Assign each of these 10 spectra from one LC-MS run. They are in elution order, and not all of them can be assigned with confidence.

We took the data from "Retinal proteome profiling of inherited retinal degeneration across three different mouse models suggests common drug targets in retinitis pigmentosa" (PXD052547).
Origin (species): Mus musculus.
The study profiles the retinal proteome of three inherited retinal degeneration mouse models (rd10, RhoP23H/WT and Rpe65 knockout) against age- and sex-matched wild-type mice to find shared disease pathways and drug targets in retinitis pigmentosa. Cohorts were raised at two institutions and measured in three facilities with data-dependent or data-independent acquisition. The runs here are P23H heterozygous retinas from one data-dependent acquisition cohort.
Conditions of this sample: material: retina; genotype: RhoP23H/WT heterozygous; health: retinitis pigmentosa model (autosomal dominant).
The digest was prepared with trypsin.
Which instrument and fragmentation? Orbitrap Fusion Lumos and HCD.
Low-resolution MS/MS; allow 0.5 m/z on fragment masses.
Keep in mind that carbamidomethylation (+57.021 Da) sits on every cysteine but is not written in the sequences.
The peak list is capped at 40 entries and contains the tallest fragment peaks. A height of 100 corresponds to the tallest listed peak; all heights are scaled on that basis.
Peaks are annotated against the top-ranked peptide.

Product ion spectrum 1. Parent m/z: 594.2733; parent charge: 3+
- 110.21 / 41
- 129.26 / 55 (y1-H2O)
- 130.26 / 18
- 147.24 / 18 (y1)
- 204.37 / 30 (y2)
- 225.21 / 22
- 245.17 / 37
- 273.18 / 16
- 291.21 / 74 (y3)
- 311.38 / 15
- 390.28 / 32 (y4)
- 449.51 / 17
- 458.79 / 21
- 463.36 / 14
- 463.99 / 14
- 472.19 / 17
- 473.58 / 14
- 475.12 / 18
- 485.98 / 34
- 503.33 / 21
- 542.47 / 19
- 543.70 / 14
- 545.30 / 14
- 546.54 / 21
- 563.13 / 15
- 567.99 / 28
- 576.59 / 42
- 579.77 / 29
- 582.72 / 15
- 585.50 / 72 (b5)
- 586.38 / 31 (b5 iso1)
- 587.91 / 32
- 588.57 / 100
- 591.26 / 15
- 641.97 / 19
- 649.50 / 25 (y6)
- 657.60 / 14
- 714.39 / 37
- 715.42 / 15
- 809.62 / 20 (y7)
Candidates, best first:
* LRDEAGGGGGTCCVVSGK with an M+1 precursor (uncertain)
Precursor neutral mass: 1779.798 Da (M+1 peak)

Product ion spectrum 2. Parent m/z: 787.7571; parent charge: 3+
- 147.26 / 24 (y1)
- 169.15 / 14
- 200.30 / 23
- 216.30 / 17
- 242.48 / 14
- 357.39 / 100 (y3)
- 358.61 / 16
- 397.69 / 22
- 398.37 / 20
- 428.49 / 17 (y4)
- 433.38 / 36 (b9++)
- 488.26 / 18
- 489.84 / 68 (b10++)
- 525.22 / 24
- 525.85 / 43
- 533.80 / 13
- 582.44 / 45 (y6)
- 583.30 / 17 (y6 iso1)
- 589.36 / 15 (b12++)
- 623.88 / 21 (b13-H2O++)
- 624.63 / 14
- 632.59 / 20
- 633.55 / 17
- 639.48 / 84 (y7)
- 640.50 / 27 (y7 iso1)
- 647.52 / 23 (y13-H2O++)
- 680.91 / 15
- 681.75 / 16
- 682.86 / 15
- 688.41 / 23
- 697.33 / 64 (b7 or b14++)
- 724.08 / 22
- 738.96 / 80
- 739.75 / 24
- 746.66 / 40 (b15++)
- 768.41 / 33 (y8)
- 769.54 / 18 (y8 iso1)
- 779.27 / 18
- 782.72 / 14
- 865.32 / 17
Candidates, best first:
* SPRPTSAPAIAQSQVTEGPGAPIK with an M+1 precursor (probable)
Monoisotopic mass: 2359.2496 Da; Bonds covered: 10 of 23; Precursor neutral mass: 2360.249 Da (M+1 peak); Residues the ladder does not order: S1-A9, A11-Q12, S13-V15, P19-G20, P22-I23

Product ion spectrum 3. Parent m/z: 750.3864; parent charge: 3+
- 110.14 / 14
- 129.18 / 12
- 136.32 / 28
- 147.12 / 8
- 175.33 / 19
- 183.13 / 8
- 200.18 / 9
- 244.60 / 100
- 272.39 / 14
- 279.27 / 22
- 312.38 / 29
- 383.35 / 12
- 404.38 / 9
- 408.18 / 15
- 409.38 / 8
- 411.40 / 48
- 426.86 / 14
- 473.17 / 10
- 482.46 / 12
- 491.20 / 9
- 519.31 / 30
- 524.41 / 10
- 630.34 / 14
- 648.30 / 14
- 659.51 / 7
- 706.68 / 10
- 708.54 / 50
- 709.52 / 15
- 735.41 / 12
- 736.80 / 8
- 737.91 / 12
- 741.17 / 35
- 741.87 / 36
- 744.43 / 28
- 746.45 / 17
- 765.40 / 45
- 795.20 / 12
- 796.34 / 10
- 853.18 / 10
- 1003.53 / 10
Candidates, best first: not identified
Precursor neutral mass: 2248.137 Da

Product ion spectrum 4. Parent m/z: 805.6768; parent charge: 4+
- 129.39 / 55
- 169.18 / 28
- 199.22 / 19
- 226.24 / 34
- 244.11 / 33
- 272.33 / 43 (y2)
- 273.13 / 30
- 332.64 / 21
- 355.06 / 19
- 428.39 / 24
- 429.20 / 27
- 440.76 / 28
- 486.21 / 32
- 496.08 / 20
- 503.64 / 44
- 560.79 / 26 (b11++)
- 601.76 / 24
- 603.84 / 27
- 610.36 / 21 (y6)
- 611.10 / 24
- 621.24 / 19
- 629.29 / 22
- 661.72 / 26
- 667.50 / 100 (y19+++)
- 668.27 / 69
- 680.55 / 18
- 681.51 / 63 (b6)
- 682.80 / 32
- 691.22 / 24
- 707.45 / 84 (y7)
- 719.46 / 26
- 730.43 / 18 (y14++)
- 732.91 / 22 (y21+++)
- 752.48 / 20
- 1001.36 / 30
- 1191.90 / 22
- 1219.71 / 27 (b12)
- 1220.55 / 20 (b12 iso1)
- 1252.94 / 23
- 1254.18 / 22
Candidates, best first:
* VRVPTQPTSGPVPTTQIQEASAEHPPAVAPR with an M+1 precursor (uncertain)
* VRVPTQPTSGPVPTTQ(deam)IQEASAEHPPAVAPR (outside chance)
* VRVPTQPTSGPVPTTQIQ(deam)EASAEHPPAVAPR (outside chance)
Precursor neutral mass: 3218.678 Da (M+1 peak)

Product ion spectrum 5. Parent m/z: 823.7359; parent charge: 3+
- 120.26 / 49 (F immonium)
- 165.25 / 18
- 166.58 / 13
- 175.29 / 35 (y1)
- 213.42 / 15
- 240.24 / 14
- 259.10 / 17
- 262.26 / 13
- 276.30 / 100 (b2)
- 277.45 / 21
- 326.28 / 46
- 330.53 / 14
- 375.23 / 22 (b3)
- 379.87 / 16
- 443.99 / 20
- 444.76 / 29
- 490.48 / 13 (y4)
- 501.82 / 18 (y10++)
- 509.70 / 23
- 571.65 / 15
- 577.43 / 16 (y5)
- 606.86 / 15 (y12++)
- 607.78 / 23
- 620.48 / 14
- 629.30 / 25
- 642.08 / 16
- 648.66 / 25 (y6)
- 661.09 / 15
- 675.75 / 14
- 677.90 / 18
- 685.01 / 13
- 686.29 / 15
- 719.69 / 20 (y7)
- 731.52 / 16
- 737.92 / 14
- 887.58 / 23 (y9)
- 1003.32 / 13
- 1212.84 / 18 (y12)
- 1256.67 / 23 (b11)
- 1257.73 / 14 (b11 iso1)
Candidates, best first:
* FQVPTAHSEMQPLDPAAASISDR with an M+1 precursor (probable)
Monoisotopic mass: 2467.1802 Da; Bonds covered: 10 of 22; Precursor neutral mass: 2468.186 Da (M+1 peak); Residues the ladder does not order: F1-Q2, P4-Q11, P12-L13, P15-A16, I20-D22

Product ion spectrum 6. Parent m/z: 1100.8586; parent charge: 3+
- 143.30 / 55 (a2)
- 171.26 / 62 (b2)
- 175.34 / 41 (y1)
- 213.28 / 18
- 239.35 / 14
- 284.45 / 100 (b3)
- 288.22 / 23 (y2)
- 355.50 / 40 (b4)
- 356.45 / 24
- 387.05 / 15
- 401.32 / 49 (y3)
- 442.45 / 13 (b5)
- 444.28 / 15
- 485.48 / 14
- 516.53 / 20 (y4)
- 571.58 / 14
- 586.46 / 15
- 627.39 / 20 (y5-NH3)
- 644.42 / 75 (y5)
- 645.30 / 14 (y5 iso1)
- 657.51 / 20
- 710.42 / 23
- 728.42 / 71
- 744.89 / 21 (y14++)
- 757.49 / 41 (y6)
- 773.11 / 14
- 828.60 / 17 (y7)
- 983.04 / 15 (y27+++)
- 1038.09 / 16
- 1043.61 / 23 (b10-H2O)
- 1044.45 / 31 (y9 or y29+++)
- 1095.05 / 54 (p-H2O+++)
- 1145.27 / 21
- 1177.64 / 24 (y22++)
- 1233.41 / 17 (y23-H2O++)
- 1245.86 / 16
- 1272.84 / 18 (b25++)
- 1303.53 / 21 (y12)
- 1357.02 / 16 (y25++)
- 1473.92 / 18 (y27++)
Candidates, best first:
* AVLASM(ox)DNENMHTPDIGGQGTTSQ(deam)AIQDIIR (uncertain)
* AVLASM(ox)DNENMHTPDIGGQ(deam)GTTSQAIQDIIR (outside chance)
* AVLASM(ox)DNEN(deam)MHTPDIGGQGTTSQAIQDIIR (outside chance)
* AVLASM(ox)DNENMHTPDIGGQGTTSQAIQDIIR with an M+1 precursor (outside chance)
Precursor neutral mass: 3299.554 Da

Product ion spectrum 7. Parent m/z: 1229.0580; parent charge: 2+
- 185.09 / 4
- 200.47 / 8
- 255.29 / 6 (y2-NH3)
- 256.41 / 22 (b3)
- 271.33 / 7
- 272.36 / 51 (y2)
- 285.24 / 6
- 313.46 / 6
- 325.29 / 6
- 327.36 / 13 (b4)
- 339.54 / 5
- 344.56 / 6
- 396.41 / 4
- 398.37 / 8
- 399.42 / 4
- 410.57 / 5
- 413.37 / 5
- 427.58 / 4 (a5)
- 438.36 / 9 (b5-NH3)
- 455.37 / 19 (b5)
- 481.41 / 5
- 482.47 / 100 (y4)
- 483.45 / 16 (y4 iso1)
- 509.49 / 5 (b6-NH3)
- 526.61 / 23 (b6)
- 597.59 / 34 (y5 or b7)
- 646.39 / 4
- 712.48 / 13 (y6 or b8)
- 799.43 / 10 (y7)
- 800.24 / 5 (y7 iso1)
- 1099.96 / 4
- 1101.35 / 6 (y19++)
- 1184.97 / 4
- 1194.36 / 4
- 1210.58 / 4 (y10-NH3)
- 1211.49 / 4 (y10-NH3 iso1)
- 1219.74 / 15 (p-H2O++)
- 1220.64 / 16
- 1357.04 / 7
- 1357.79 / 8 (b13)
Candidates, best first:
* AALAQAADCEVEQWNSDDPIPR with an M+1 precursor (uncertain)
* AALAQAADCEVEQ(deam)WNSDDPIPR (outside chance)
* AALAQAADCEVEQWN(deam)SDDPIPR (outside chance)
Precursor neutral mass: 2456.101 Da (M+1 peak)

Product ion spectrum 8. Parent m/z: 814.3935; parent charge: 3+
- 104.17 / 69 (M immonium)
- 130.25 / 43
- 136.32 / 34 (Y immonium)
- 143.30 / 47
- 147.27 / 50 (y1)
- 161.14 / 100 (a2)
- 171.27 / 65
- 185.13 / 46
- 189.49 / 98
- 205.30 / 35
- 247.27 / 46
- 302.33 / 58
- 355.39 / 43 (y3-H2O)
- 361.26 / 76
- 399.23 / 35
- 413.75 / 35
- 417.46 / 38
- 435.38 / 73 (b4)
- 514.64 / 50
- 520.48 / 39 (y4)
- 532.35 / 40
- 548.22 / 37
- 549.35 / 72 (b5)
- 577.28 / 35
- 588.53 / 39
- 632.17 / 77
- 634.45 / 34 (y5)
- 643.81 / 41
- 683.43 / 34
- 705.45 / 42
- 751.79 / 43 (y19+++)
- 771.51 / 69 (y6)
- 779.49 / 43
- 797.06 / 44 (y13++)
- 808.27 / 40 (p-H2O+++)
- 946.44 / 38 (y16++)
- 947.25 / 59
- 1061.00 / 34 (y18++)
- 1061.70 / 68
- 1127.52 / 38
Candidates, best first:
* STMDNPTTTQYANLMHNFILK with an M+1 precursor (probable)
Monoisotopic mass: 2439.1563 Da; Bonds covered: 9 of 20; Precursor neutral mass: 2440.159 Da (M+1 peak); Residues the ladder does not order: S1-T2, P6-T8, T9-M15, F18-L20

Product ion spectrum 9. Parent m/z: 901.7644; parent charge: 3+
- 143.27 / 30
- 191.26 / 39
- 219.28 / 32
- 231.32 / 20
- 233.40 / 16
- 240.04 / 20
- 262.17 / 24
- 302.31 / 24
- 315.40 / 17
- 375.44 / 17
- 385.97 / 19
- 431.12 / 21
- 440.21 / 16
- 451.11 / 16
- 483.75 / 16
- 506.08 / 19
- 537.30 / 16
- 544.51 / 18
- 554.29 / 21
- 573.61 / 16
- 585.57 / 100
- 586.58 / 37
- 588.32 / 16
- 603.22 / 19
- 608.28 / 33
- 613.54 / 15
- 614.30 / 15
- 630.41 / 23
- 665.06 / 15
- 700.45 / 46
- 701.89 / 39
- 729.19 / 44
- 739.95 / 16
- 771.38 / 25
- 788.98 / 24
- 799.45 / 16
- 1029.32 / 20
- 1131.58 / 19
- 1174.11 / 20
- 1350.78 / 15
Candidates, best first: unassigned
Precursor neutral mass: 2702.271 Da

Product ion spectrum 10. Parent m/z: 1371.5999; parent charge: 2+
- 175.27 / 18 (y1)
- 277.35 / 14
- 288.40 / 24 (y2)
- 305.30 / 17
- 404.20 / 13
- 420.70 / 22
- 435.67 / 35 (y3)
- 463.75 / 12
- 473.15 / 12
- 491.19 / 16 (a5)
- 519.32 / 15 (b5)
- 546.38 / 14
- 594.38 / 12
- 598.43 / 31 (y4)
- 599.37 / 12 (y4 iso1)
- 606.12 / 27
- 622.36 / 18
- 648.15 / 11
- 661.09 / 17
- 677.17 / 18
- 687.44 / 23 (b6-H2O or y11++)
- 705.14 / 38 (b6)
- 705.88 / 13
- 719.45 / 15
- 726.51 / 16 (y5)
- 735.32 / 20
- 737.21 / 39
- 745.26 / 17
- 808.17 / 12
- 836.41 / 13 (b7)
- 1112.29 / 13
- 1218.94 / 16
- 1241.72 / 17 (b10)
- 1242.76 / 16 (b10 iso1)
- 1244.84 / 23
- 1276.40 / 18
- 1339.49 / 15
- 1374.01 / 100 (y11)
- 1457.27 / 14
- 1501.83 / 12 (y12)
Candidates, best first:
* VDSGCWMLYEQPN(deam)FAGCQYFLR (uncertain)
* VDSGCWMLYEQPNFAGCQ(deam)YFLR (outside chance)
Precursor neutral mass: 2741.185 Da